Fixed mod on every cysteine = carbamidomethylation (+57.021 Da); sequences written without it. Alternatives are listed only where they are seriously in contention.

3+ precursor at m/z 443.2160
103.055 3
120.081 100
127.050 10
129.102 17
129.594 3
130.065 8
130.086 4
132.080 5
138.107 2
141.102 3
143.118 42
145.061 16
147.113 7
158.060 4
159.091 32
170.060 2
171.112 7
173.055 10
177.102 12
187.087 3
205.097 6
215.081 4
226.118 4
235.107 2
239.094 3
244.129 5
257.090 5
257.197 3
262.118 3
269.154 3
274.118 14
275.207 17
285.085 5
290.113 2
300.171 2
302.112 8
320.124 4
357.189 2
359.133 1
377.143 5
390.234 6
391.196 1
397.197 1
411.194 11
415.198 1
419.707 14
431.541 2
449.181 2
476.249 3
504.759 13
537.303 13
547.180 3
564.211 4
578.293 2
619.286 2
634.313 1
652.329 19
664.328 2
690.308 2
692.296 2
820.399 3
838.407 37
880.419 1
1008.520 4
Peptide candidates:
#1 DGFGIWDFDKK (secure)
Calculated mass: 1326.6245 Da
Intensity explained: 83%
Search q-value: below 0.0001
Neutral mass: 1326.626 Da
Matched peaks:
y1 +K 147.11
y2 +K 275.21
y2++ 138.11
y3 +D 390.23
y4 +F 537.30
y4++ 269.15
y5 +D 652.33
y6 +W 838.41
y6++ 419.71
y7++ +I 476.25
y8 +G 1008.52
y8++ 504.76
y9++ +F 578.29
b2 +DG 173.06
b3 +F 320.12
b4 +G 377.14
y1-H2O 129.10
y1-NH3 130.09
y2-H2O 257.20
y2-NH3++ 129.59
y5-H2O 634.31
y6-H2O 820.40
y6-NH3++ 411.19
b3-H2O 302.11
b4-H2O 359.13
a2 145.06
internal GI-CO 143.12
internal GI 171.11
internal GF-CO 177.10
internal GF 205.10
internal DK 244.13
internal GFG 262.12
internal IW 300.17
internal GIW 357.19
internal FDK 391.20
internal IWD 415.20
internal WDF 449.18
internal WDFD 564.21
imm. F 120.08
imm. W 159.09

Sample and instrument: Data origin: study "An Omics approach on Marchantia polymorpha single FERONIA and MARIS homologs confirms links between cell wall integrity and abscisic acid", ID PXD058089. Origin (species): Marchantia polymorpha. Conditions of this sample: run type: fraction series; material: thallus with rhizoids; pooled conditions: Tak-1, Tak-2, Mpfer-1, Mpmri-1; extract: strong cation exchange fractionation; fraction: SCX fraction 8. Protein cleavage by trypsin. Measured on Q Exactive Plus (HCD).